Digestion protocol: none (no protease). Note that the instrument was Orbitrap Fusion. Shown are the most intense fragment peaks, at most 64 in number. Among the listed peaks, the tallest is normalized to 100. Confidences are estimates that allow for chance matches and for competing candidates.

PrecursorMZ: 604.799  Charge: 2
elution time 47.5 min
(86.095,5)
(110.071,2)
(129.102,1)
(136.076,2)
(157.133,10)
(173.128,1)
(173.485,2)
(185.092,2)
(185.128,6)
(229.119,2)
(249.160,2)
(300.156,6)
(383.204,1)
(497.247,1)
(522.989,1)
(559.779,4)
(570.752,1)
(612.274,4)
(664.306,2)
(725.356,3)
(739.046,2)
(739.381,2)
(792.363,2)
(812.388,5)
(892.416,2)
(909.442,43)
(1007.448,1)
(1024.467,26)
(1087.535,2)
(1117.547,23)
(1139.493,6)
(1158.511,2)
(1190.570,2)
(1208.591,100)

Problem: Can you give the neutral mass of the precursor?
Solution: Computed: 1207.583 Da. Method: (m/z − 1.00728) × 2.

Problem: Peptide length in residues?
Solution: Number of residues: 11.

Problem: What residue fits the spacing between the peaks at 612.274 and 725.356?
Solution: The gap equals 113.082 and corresponds to leucine or isoleucine (L/I), which has a residue mass of 113.084.

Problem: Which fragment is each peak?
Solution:
383.204: y3
497.247: y4
612.274: y5
725.356: y6
812.388: y7
909.442: y8
1024.467: y9
185.128: b2
300.156: b3
229.119: y2-17
892.416: y8-17
1007.448: y9-17
157.133: a2
1208.591: prec
185.092: internal-PS
664.306: internal-PSLDNH
86.095: imm L/I
110.071: imm H

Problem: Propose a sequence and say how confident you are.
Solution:
  ALDPSLDNHQV (99%)

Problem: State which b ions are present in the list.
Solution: b2 and b3.

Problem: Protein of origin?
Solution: Pre-mRNA-processing factor 17 (CDC40, O60508), residues 138 to 148.